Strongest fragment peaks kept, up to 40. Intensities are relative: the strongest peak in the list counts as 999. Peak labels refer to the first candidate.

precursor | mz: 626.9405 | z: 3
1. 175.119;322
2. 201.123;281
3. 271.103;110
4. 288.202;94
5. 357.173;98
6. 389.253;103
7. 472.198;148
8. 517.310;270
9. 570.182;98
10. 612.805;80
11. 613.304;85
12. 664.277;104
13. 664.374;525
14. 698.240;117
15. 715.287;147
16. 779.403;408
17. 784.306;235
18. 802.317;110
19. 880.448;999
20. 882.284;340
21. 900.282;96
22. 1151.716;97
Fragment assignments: [(175.119, "y1 +R"), (288.202, "y2 +I"), (389.253, "y3 +T"), (517.310, "y4 +Q"), (664.374, "y5 +F"), (779.403, "y6 +D"), (880.448, "y7 +T"), (570.182, "b4"), (698.240, "b5 +Q"), (900.282, "b7 +DS"), (357.173, "b3-H3PO4"), (472.198, "b4-H3PO4"), (715.287, "b6-H3PO4"), (802.317, "b7-H3PO4"), (882.284, "b7-H2O"), (201.123, "int VT")]
Candidate: RS[Phospho]MDQDSVTDFQTIR
Est. probability: 0.99
Could also be: none
Mods: phosphorylation on S2; Share of listed intensity explained: 85%; Backbone bonds with an ion: 10 of 14; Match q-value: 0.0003; Protein: Patronin (microtubule-binding protein) homolog (ptrn-1, U4PAZ9); Residues: 375-389; Taxon: Caenorhabditis elegans; Measured neutral mass: 1877.800 Da; Residues whose order the peaks leave open: R1-D4, D6-S7

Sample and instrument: Species sampled: Caenorhabditis elegans. Sample conditions: material: whole animals, neuronal proteins labelled by TurboID; genotype: pan-neuronal pkc-1(A160E) gain of function; pan-neuronal TurboID; time: young adult; extract: streptavidin-enriched proteins, phosphopeptides. Peptides were produced with trypsin as the protease. Precursors were fragmented using HCD; instrument: Q Exactive HF.